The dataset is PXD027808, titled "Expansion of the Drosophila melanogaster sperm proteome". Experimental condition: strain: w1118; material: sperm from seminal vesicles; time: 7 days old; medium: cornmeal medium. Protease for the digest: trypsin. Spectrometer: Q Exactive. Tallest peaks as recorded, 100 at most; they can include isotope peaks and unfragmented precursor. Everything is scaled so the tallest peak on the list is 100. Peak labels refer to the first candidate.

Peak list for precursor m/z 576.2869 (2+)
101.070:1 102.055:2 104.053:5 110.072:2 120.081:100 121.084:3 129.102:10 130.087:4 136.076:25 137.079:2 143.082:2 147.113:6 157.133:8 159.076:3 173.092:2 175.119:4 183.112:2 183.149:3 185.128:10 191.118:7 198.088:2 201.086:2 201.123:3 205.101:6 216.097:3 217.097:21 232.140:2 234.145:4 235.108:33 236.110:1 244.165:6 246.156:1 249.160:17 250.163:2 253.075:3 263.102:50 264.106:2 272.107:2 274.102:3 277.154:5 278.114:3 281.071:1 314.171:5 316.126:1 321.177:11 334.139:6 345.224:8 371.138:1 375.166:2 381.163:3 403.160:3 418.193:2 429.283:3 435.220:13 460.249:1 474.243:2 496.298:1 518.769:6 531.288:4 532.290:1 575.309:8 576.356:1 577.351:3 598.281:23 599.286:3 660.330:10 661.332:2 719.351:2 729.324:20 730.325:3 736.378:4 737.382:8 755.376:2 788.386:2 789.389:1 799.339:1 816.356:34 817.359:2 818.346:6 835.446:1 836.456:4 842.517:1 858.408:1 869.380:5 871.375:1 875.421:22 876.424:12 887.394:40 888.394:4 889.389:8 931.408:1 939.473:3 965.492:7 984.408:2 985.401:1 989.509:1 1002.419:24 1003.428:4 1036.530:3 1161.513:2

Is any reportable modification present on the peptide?
No modification to report.

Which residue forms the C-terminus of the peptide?
The residue is arginine (R).

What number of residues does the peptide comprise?
A total of 10 residues.

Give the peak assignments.
175.119 (y1 +R), 232.140 (y2 +G), 345.224 (y3 +I), 460.249 (y4 +D), 531.288 (y5 +A), 660.330 (y6 +E), 788.386 (y7 +Q), 875.421 (y8 +S), 277.154 (b2 +YL), 249.160 (a2), 101.070 (Q immonium), 102.055 (E immonium), 136.076 (Y immonium), 137.079 (Y immonium M+1), 250.163 (a2 M+1), 532.290 (y5 M+1), 661.332 (y6 M+1), 789.389 (y7 M+1), 876.424 (y8 M+1)

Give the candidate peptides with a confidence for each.
YLSQEADIGR [99%]
Probable second peptide in the scan: FDASMYNSSK, 2+, precursor 575.25. Ions: 147.113 (y1), 234.145 (y2), 263.102 (b2), 321.177 (y3), 334.139 (b3), 435.220 (y4), 598.281 (y5), 729.324 (y6), 816.356 (y7), 887.394 (y8), 1002.419 (y9)